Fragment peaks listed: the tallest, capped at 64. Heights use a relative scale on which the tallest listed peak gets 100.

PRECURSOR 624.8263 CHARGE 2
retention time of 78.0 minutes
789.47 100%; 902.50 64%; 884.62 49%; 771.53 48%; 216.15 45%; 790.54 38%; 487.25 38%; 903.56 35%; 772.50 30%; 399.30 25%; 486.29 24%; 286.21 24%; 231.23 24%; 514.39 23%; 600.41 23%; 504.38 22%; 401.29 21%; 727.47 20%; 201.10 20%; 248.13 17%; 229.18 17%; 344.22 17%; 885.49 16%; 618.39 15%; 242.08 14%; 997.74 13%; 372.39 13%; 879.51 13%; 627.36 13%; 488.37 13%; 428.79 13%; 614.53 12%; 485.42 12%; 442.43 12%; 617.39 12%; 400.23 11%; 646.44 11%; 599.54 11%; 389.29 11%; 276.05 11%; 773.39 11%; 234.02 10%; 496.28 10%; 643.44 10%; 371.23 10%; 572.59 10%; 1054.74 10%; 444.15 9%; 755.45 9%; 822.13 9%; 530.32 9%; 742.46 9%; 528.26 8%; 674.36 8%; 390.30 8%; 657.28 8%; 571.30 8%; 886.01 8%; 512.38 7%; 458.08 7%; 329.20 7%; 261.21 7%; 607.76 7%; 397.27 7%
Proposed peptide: QFIDIGDILGAS - 0.99
Mods: none
Calculated monoisotopic mass: 1247.6398 Da
Explained intensity: 59%
Bonds covered: 8 of 11
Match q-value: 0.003
Precursor neutral mass: 1247.638 Da
Order not shown by the fragments: Q1-F2, G10-S12
Peaks accounted for:
216.15: y3-18
234.02: y3
248.13: a2
276.05: b2
329.20: y4-18
371.23: b3-18
372.39: b3-17
389.29: b3
486.29: b4-18
487.25: b4-17
488.37: b4-17 isotope
504.38: b4
600.41: b5-17
617.39: b5
657.28: b6-17
674.36: b6
727.47: y8-18
771.53: b7-18
772.50: b7-18 isotope
789.47: b7
790.54: b7 isotope
884.62: b8-18
902.50: b8
903.56: b8 isotope
997.74: b9-18
1054.74: b10-18

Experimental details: This sample is of Arabidopsis thaliana origin. Digested with trypsin. Instrument and fragmentation method: Orbitrap Fusion, HCD. MS2 resolution: low (0.5 m/z tolerance).